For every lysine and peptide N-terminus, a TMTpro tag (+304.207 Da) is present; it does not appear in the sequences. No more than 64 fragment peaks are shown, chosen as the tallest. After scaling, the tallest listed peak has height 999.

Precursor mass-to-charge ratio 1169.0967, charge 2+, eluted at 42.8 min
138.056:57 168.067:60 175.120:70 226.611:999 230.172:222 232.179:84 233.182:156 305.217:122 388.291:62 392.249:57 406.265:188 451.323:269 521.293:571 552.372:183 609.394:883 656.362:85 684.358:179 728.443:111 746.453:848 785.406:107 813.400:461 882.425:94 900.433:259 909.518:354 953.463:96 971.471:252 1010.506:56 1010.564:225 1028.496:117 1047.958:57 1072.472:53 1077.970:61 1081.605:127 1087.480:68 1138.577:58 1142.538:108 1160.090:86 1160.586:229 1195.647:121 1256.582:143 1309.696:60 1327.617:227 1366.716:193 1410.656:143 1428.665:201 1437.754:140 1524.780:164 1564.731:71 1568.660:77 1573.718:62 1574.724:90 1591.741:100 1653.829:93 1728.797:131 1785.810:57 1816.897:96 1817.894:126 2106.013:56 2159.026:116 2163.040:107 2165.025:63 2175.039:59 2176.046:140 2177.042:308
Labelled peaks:
y1 451.323
y2 552.372
y3 609.394
y4 746.453
y5 909.518
y6 1010.564
y7 1081.605
y8 1195.647
y9 1309.696
y10 1366.716
y11 1437.754
y12 1524.780
y13 1653.829
y14 1816.897
b1 406.265
b2 521.293
b3 684.358
b4 813.400
b5 900.433
b6 971.471
b7 1028.496
b8 1142.538
b9 1256.582
b10 1327.617
b11 1428.665
b12 1591.741
b13 1728.797
b14 1785.810
y4-H2O 728.443
b5-H2O 882.425
b6-H2O 953.463
b11-H2O 1410.656
b12-H2O 1573.718
a3 656.362
a4 785.406
precursor-H2O++ 1160.090
precursor-NH3++ 1160.586
tag ion 305.217
b12-H2O 13C 1574.724
y14 13C 1817.894
Leading candidate: TDYESAGNNATYHGTK
Posterior probability: 99%
Modified residues: only the fixed ones | Bond coverage: 15 of 15 | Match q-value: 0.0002 | Protein match: Catenin delta-2 (Ctnnd2, O35927) | Residues: 1110-1125 | Measured neutral mass: 2336.179 Da

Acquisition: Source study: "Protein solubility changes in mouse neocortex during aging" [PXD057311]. The sample originates from Mus musculus. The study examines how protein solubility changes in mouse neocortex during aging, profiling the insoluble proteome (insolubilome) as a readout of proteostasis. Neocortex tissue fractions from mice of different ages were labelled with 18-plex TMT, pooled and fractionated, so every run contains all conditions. Sample conditions: run type: fraction series; material: neocortex; fraction: basic pH fraction 54. The digesting enzyme was trypsin. The mass spectrometer used was Orbitrap Exploris 480, with HCD as the fragmentation method.